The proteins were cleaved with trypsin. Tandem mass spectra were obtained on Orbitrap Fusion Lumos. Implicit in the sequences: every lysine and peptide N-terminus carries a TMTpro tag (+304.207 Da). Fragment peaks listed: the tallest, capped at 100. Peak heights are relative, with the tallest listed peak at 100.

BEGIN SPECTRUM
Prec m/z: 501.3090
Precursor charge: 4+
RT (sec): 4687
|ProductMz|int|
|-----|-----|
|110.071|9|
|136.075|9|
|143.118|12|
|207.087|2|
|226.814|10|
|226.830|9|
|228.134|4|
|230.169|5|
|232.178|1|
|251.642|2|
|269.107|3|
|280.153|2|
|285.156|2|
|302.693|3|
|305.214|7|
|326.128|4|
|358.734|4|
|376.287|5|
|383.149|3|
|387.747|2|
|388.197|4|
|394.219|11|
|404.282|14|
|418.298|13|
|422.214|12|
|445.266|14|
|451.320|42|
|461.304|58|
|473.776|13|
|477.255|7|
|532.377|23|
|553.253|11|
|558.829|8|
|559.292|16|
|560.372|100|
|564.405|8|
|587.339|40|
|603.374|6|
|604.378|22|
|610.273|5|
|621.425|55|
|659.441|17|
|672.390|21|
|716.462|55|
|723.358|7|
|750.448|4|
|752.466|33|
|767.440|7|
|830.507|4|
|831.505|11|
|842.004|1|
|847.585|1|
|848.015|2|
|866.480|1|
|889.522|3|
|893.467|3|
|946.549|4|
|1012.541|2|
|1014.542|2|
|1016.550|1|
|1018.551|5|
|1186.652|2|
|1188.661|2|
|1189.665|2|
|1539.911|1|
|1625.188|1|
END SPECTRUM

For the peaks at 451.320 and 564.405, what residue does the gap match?
Observed 113.085, residue mass 113.084, matched to leucine or isoleucine (L/I).

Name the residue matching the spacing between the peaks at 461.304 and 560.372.
A residue mass of 99.068, that of valine (V), matches the observed gap of 99.068.

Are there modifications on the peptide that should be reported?
No modification to report.

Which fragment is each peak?
y1 +K 451.320
y2 +I 564.405
y3 +G 621.425
y4 +M 752.466
y5 +H 889.522
y5++ 445.266
y6 +G 946.549
y6++ 473.776
y8++ +GL 558.829
y9++ +G 587.339
y11++ +GI 672.390
b1 +V 404.282
b2 +G 461.304
b3 +V 560.372
b4 +V 659.441
b5 +G 716.462
b14-H2O++ 767.440
a1 376.287
a3 532.377
int GIG 228.134
int HM 269.107
int GIGG 285.156
int GHM 326.128
int GHMG 383.149
imm(H) 110.071
cleaved tag 305.214

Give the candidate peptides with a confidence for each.
VGVVGIGGLGHMGIK
Certainty: 0.99

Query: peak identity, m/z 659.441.
m/z 659.441 is b4: the first 4 residues (VGVV), charge 1+.

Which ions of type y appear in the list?
y1, y2, y3, y4, y5, y6, y8, y9 and y11.